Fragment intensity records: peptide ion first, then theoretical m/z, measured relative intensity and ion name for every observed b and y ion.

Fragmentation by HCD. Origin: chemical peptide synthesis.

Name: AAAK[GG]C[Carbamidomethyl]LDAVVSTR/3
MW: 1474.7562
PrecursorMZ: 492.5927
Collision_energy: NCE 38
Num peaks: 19
143.081 24 b2
175.119 18 y1
214.119 4 b3
231.637 1 y4²⁺
276.167 5 y2
363.199 47 y3
422.703 2 b7²⁺
456.257 4 b4
462.267 100 y4
561.336 34 y5
616.287 4 b5
631.830 1 y10²⁺
632.373 32 y6
729.371 3 b6
747.400 24 y7
844.398 5 b7
860.484 8 y8
915.435 6 b8
1020.514 14 y9

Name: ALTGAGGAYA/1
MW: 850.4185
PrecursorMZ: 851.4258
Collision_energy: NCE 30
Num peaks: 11
185.128 30 b2
253.118 67 y2
343.198 22 b4
414.235 44 b5
438.198 16 y5
471.256 23 b6
528.278 45 b7
599.315 100 b8
667.305 33 y8
762.378 44 b9
780.389 22 y9

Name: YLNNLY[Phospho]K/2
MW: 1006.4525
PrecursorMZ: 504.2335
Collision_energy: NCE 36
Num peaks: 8
147.113 13 y1
277.155 12 b2
390.142 100 y2
391.198 2 b3
503.227 31 y3
617.269 21 y4
731.312 47 y5
844.396 14 y6

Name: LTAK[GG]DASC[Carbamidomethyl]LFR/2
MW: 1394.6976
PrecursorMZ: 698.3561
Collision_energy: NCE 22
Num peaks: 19
175.119 12 y1
215.139 7 b2
322.187 10 y2
435.271 7 y3
528.314 22 b4
555.772 24 y8²⁺
591.290 100 y9²⁺
595.302 10 y4
641.814 51 y10²⁺
643.341 7 b5
682.334 19 y5
714.378 10 b6
753.371 27 y6
801.410 7 b7
868.398 59 y7
1074.525 11 b9
1110.536 18 y8
1181.573 18 y9
1221.593 13 b10

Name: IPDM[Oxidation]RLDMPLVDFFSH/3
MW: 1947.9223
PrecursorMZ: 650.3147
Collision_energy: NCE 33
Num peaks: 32
156.077 100 y1
211.144 23 b2
243.109 73 y2
315.157 2 b5²⁺
326.171 2 b3
376.174 2 y6²⁺
390.177 26 y3
429.213 25 b7²⁺
481.243 45 y8²⁺
494.733 13 b8²⁺
537.246 33 y4
543.260 39 b9²⁺
546.763 2 y9²⁺
599.802 7 b10²⁺
629.308 3 b5
649.336 1 b11²⁺
652.273 57 y5
706.849 13 b12²⁺
738.869 2 y12²⁺
751.341 54 y6
780.383 12 b13²⁺
812.387 16 y13²⁺
857.419 16 b7
864.425 19 y7
869.900 15 y14²⁺
918.426 38 y15²⁺
961.478 29 y8
988.459 23 b8
1085.512 10 b9
1092.518 6 y9
1198.596 4 b10
1412.691 1 b12

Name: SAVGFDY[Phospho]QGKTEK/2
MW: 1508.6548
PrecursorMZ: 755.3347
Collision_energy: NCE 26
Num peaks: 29
147.113 7 y1
159.076 14 b2
258.145 13 b3
276.155 4 y2
315.166 10 b4
377.203 12 y3
462.235 6 b5
467.208 1 y7²⁺
505.298 2 y4
524.721 3 y8²⁺
562.320 9 y5
577.262 5 b6
598.255 15 y9²⁺
617.761 6 b11²⁺
626.766 100 y10²⁺
676.300 98 y11²⁺
690.378 7 y6
711.819 10 y12²⁺
820.291 2 b7
933.408 16 y7
948.350 3 b8
1005.371 1 b9
1048.435 33 y8
1133.466 5 b10
1195.503 15 y9
1234.514 6 b11
1252.525 45 y10
1351.593 5 y11
1363.557 5 b12

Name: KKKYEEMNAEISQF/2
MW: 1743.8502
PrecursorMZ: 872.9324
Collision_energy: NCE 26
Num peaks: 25
166.086 2 y1
257.197 6 b2
294.145 20 y2
381.177 26 y3
385.292 5 b3
494.261 7 y4
548.355 3 b4
561.784 3 b9²⁺
623.304 3 y5
626.306 28 b10²⁺
677.398 6 b5
682.848 47 b11²⁺
694.341 2 y6
726.364 27 b12²⁺
790.393 100 b13²⁺
806.441 8 b6
808.384 3 y7
808.885 5 y13²⁺
937.481 7 b7
939.424 2 y8
1051.524 6 b8
1122.561 9 b9
1251.604 17 b10
1364.688 19 b11
1451.720 3 b12

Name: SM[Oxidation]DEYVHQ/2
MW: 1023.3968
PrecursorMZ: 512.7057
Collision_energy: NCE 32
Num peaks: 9
147.076 29 y1
235.075 25 b2
284.135 100 y2
350.102 14 b3
383.204 21 y3
479.144 4 b4
546.267 29 y4
675.310 18 y5
790.337 68 y6

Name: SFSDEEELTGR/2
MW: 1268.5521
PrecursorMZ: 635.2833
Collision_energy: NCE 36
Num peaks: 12
175.119 12 y1
232.140 18 y2
235.108 44 b2
322.140 6 b3
333.188 25 y3
437.167 1 b4
446.272 32 y4
575.315 37 y5
704.357 41 y6
833.400 42 y7
948.427 30 y8
1035.459 100 y9